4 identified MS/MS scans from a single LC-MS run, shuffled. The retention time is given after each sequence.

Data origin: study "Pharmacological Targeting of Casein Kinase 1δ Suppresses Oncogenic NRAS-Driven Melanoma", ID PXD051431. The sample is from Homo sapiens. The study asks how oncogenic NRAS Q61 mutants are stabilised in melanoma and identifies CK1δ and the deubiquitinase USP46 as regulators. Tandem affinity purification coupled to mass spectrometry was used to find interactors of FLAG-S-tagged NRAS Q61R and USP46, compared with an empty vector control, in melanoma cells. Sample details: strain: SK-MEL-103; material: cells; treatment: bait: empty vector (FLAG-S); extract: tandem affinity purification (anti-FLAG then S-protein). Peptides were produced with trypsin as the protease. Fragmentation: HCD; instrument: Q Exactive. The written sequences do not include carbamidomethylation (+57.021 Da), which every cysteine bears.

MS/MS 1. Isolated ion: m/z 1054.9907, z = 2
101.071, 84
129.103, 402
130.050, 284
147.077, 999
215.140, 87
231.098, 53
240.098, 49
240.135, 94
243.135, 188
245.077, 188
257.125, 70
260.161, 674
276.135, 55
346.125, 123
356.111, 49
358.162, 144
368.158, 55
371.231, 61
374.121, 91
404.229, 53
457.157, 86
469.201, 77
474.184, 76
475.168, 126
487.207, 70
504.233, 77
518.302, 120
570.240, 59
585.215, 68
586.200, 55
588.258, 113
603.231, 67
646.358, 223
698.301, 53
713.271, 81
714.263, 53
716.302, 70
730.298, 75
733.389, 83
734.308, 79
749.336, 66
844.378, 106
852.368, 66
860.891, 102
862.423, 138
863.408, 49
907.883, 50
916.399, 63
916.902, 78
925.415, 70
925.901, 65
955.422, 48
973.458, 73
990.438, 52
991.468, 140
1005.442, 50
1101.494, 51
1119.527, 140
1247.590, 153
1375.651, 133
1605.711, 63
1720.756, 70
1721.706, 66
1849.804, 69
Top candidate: IEKFQSEEQQQTEDELQ
Confidence: 99%
Other candidates: n/a
Fragment ions: Q immonium at 101.071, y1-NH3 at 130.050, y1 at 147.077, a2 at 215.140, int TE at 231.098, b2 at 243.135, int ED at 245.077, int QQ at 257.125, y2 at 260.161, int FQ at 276.135, int SEE at 346.125, int EDE-H2O at 356.111, int DEL at 358.162, b3 at 371.231, int EDE at 374.121, int KFQ at 404.229, int QSEE at 474.184, int TEDE at 475.168, y4-NH3 at 487.207, y4 at 504.233, b4 at 518.302, b5 at 646.358, y6-H2O at 716.302, b6 at 733.389, y6 at 734.308, y7-H2O at 844.378, b14-NH3++ at 852.368, b14++ at 860.891, b7 at 862.423, b15-H2O++ at 916.399, b15-NH3++ at 916.902, b15++ at 925.415, b8-H2O at 973.458, y8 at 990.438, b8 at 991.468, b9 at 1119.527, b10 at 1247.590, b11 at 1375.651, b13 at 1605.711, b14 at 1720.756, y14-NH3 at 1721.706, b15 at 1849.804
RT: 44.4 min

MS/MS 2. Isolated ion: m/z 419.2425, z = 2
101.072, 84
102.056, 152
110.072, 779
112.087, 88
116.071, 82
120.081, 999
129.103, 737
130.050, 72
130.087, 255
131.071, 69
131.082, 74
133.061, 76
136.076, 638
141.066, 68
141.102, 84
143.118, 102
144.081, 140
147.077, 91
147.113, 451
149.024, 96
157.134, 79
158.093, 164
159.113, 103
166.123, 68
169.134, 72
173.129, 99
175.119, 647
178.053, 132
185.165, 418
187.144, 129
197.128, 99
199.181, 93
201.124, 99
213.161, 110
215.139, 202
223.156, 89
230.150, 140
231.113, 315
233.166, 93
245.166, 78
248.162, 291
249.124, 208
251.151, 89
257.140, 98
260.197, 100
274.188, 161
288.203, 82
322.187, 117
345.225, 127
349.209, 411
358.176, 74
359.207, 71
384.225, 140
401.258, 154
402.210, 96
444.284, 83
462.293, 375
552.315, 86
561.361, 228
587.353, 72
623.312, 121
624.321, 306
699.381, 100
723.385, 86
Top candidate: EFVLTTK
Confidence: 99%
Other candidates: n/a
Fragment ions: a1 at 102.056, F immonium at 120.081, y1-H2O at 129.103, y1-NH3 at 130.087, y1 at 147.113, y2-H2O at 230.150, y2 at 248.162, a2 at 249.124, y3 at 349.209, b3-H2O at 358.176, y4-H2O at 444.284, y4 at 462.293, y5 at 561.361
RT: 40.3 min

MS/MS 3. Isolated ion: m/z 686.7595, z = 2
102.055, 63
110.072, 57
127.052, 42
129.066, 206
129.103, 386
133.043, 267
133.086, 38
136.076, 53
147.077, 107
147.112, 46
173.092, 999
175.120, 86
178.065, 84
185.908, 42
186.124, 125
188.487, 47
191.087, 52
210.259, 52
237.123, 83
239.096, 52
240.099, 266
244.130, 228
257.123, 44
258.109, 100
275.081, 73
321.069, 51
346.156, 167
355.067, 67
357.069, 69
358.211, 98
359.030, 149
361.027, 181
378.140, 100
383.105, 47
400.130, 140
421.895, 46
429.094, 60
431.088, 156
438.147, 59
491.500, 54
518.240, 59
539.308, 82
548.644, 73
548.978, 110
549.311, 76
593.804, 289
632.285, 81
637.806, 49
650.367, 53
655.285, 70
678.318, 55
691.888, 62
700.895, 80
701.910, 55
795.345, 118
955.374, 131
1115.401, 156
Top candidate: EQCCYNCGKPG
Confidence: 99%
Other candidates: n/a
Fragment ions: a1 at 102.055, C(cam) immonium at 133.043, Y immonium at 136.076, y2 at 173.092, b2-H2O at 240.099, b2 at 258.109, int CGK at 346.156, y4 at 358.211, b3-H2O at 400.130, int CYN at 438.147, y5 at 518.240, y6 at 632.285, y7 at 795.345, y8 at 955.374, y9 at 1115.401
RT: 23.6 min

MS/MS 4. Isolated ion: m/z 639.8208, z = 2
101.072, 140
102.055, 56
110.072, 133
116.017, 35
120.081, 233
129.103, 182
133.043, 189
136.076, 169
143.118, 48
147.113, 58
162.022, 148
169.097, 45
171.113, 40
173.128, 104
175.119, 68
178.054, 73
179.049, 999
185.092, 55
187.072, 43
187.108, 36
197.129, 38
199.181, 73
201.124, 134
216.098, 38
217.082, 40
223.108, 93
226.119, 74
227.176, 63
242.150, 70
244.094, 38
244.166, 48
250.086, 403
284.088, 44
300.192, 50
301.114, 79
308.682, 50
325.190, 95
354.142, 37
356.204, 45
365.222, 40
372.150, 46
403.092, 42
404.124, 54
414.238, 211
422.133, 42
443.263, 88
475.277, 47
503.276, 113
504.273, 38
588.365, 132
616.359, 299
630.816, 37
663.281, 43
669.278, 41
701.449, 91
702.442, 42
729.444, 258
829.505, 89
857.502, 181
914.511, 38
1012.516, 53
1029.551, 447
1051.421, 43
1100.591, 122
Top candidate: RAQFILQGDAC
Confidence: 99%
Other candidates: n/a
Fragment ions: Q immonium at 101.072, F immonium at 120.081, C(cam) immonium at 133.043, y1 at 179.049, int DA at 187.072, int IL-CO at 199.181, int IL at 227.176, int LQ at 242.150, int GDA at 244.094, y2 at 250.086, int QGD at 301.114, b5++ at 308.682, b3 at 356.204, b6++ at 365.222, int QGDA at 372.150, y4-H2O at 404.124, y4 at 422.133, a4 at 475.277, b4 at 503.276, a5 at 588.365, b5 at 616.359, prec-H2O++ at 630.816, y6 at 663.281, a6 at 701.449, b6 at 729.444, a7 at 829.505, b7 at 857.502, b8 at 914.511, b9-NH3 at 1012.516, b9 at 1029.551, b10 at 1100.591
RT: 47.9 min